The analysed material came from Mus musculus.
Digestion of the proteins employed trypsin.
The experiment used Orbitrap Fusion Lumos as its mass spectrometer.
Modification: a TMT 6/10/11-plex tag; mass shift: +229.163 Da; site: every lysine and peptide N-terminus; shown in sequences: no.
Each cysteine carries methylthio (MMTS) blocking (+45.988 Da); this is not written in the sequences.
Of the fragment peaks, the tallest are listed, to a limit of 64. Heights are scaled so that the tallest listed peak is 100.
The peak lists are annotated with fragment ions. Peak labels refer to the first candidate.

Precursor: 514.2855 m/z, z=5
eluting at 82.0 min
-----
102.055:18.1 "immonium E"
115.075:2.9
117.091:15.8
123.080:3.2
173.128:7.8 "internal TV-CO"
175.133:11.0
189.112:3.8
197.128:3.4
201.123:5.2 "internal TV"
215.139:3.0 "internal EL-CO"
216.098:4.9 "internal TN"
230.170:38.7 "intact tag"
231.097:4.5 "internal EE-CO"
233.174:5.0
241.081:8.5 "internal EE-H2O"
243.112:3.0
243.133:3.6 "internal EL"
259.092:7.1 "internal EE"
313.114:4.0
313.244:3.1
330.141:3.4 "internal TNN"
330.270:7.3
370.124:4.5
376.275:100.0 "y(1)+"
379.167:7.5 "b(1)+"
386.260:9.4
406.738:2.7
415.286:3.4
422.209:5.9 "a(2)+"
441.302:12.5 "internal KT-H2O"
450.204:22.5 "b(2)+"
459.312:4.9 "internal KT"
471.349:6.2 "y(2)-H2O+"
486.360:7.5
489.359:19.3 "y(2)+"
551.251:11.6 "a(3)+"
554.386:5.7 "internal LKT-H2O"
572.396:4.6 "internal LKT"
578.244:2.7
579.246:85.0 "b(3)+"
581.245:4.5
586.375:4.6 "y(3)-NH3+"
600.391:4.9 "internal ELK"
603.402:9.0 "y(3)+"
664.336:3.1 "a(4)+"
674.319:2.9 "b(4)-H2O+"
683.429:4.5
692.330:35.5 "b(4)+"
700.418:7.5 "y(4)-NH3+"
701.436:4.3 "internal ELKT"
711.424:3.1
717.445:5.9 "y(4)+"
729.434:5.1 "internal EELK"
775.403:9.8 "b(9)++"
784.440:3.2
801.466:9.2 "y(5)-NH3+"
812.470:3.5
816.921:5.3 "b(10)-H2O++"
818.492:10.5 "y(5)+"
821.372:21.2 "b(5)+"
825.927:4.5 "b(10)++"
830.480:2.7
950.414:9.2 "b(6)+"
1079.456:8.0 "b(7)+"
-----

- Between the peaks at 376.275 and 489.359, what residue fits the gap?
  gap=113.084; residue=leucine or isoleucine (L/I); residue mass=113.084

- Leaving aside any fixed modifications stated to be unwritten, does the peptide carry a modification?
  Nope.

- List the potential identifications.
  CAELEEELKTVTNNLK (firm)

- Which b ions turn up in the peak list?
  b1, b2, b3, b4, b5, b6, b7, b9 and b10.

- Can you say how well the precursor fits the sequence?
  Error in ppm: -1.7 (calculated m/z 514.2864).

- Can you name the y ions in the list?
  y1, y2, y3, y4 and y5.